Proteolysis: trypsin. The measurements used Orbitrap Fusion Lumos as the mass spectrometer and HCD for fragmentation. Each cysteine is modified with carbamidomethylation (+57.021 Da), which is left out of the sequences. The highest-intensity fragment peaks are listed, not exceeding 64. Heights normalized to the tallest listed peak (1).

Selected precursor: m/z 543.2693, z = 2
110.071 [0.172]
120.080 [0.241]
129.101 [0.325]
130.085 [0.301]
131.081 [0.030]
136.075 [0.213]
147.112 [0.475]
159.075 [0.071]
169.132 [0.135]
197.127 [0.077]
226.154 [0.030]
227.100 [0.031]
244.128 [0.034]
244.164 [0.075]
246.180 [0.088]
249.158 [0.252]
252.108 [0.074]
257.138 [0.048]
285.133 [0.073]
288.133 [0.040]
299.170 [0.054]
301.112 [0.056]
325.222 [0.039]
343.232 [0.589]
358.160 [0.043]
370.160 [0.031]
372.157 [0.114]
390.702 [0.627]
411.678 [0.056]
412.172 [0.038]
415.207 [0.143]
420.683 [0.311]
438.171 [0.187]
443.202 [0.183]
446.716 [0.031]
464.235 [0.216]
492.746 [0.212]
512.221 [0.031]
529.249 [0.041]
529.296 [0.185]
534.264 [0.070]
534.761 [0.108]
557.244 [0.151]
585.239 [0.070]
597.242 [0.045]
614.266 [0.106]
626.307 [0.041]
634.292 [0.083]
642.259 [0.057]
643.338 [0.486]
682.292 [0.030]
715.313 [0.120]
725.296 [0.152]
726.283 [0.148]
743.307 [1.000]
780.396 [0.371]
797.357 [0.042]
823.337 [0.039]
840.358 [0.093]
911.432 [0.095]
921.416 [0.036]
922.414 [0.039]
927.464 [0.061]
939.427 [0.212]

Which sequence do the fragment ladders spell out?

Precursor m/z 543.2693 at 2+ works out to 1084.524 Da neutral mass.

y series (read from the C-terminus; start 19.018, water plus a proton):
y1 147.112: +128.094 = K
y2 246.180: +99.068 = V
y3 343.232: +97.052 = P
y ion 529.296: +186.064 = possibly W, or A + D, or E + G (order not shown)
y ion 643.338: +114.042 = N
y ion 780.396: +137.058 = H
y ion 927.464: +147.068 = F
From the final y ion to the whole peptide (MH+): 158.07 = possibly A + S, or G + T (order not shown)

From the N-terminus, the b series, with one proton (1.007) as its origin:
b2 159.075: +158.068 = possibly A + S, or G + T (order not shown)
b4 443.202: +284.127 = possibly F + H (order not shown)
b5 557.244: +114.042 = N
b6 614.266: +57.022 = G
b7 743.307: +129.041 = E
b8 840.358: +97.051 = P
b9 939.427: +99.069 = V
What is left from the last b ion to MH+ less water: 128.09 = K

That gives <158.068>FHNGEPVK; these steps do not settle the rest.

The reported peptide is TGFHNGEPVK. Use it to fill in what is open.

158.068 Da is TG, whose residues add up to 158.069.
Its calculated mass is 1084.530 Da, and the precursor gives 1084.524.

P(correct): 99%
Marked peaks: 743.307 is b7 | 390.702 is y7^2 | 343.232 is y3 | 643.338 is y6 | 147.112 is y1 | 780.396 is y7 | 129.101 is y1-H2O | 420.683 is b8^2 | 130.085 is y1-NH3 | 120.080 is immonium F | 464.235 is y8^2 | 492.746 is y9^2 | 939.427 is b9 | 438.171 is internal-HNGE | 529.296 is y5 | 443.202 is b4 | 110.071 is immonium H | 725.296 is b7-H2O | 557.244 is b5 | 726.283 is b7-NH3 | 415.207 is a4 | 169.132 is internal-PV-CO | 715.313 is a7 | 372.157 is b7^2 | 534.761 is prec-NH3^2 | 614.266 is b6 | 911.432 is a9 | 840.358 is b8 | 246.180 is y2 | 197.127 is internal-PV | 252.108 is internal-HN | 285.133 is internal-FH | 159.075 is b2 | 534.264 is prec-H2O^2 | 927.464 is y8 | 301.112 is internal-NGE | 411.678 is b8-H2O^2 | 257.138 is internal-FH-CO | 597.242 is b6-NH3 | 626.307 is y6-NH3 | 529.249 is a5 | 288.133 is b3-H2O | 922.414 is b9-H2O 13C | 823.337 is b8-NH3 | 325.222 is y3-H2O | 412.172 is b8-NH3^2 | 921.416 is b9-H2O | 227.100 is internal-EP | 131.081 is a2